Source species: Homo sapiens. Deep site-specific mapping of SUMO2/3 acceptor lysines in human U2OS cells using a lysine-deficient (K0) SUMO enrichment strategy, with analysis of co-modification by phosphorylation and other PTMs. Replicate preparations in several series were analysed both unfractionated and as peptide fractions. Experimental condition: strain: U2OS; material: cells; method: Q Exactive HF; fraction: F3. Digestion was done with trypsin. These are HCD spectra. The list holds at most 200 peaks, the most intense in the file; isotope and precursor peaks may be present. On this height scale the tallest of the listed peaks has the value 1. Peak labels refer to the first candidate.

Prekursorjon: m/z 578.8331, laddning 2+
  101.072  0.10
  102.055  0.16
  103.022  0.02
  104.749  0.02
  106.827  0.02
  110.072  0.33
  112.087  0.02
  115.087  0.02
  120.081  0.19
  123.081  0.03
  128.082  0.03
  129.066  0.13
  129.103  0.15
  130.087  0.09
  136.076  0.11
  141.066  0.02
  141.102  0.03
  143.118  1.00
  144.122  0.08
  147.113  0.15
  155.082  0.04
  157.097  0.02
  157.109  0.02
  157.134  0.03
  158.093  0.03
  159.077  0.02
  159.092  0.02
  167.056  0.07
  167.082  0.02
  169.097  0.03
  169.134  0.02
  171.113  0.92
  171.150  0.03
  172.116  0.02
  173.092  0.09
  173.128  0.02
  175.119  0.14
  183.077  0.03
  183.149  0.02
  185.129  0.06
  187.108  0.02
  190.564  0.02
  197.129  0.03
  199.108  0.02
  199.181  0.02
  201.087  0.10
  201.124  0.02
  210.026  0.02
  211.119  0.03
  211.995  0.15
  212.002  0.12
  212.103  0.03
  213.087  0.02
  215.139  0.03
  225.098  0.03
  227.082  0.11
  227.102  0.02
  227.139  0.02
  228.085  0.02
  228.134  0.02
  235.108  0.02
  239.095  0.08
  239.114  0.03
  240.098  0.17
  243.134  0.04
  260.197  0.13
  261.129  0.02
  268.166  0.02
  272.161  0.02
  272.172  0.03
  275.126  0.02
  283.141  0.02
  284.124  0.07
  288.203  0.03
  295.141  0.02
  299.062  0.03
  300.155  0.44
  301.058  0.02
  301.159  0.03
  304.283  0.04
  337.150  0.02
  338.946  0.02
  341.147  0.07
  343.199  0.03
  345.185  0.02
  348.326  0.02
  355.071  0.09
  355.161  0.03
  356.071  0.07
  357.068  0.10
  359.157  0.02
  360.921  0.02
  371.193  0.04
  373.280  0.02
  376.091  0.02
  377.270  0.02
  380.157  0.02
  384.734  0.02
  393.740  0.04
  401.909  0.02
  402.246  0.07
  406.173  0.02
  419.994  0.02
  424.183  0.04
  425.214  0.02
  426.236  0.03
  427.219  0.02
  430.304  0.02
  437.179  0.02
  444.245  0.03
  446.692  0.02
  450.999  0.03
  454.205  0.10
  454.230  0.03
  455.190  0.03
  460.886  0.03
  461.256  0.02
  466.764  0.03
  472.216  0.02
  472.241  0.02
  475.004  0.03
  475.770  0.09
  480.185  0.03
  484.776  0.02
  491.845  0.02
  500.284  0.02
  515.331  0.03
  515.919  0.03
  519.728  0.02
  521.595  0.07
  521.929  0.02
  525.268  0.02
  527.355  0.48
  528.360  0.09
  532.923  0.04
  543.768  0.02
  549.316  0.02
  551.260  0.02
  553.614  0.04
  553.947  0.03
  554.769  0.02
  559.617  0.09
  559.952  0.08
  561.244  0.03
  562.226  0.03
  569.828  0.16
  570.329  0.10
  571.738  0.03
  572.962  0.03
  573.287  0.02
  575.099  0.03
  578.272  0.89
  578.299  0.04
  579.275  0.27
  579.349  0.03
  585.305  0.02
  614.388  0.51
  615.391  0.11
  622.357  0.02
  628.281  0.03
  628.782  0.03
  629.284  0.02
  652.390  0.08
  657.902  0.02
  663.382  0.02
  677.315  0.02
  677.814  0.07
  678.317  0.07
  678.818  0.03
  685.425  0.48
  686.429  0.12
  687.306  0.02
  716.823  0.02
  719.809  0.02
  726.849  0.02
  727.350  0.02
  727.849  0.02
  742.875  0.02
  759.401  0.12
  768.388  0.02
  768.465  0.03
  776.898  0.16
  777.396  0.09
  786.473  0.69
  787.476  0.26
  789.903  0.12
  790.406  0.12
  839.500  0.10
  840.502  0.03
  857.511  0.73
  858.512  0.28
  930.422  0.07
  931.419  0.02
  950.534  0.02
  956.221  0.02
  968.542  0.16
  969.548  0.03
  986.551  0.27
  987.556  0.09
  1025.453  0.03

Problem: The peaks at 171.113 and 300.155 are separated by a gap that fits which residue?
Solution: Between the peaks lies a gap of 129.042, matching glutamate (E), for which the residue mass is 129.043.

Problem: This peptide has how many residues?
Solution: The peptide has 12 residues.

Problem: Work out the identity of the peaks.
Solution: 147.11 y1 +K, 260.20 y2 +L, 373.28 y3 +L, 430.30 y4 +G, 527.36 y5 +P, 614.39 y6 +S, 685.43 y7 +A, 786.47 y8 +T, 393.74 y8++, 857.51 y9 +A, 986.55 y10 +E, 171.11 b2 +GL, 300.16 b3 +E, 371.19 b4 +A, 472.24 b5 +T, 129.10 y1-H2O, 130.09 y1-NH3, 768.47 y8-H2O, 384.73 y8-H2O++, 839.50 y9-H2O, 968.54 y10-H2O, 484.78 y10-H2O++, 454.23 b5-H2O, 525.27 b6-H2O, 143.12 a2, 272.16 a3, 343.20 a4, 444.25 a5, 569.83 parent-H2O++, 141.07 internal AS-H2O, 155.08 internal PG, 159.08 internal AS, 173.09 internal AT, 183.08 internal EA-H2O, 201.09 internal EA, 215.14 internal LE-CO, 243.13 internal LE, 268.17 internal PGL, 102.06 Imm-E, 144.12 a2 M+1, 172.12 b2 M+1, 301.16 b3 M+1, 528.36 y5 M+1, 570.33 parent-H2O++ M+1, 615.39 y6 M+1, 686.43 y7 M+1, 787.48 y8 M+1, 840.50 y9-H2O M+1, 858.51 y9 M+1, 969.55 y10-H2O M+1, 987.56 y10 M+1

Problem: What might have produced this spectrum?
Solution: GLEATASPGLLK (99%)

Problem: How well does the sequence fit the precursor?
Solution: Error in ppm: +1.5 (calculated m/z 578.8322).

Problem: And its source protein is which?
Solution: Sal-like protein 2 (SALL2, Q9Y467), residues 338 to 349.

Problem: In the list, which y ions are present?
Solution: y1, y2, y3, y4, y5, y6, y7, y8, y9 and y10.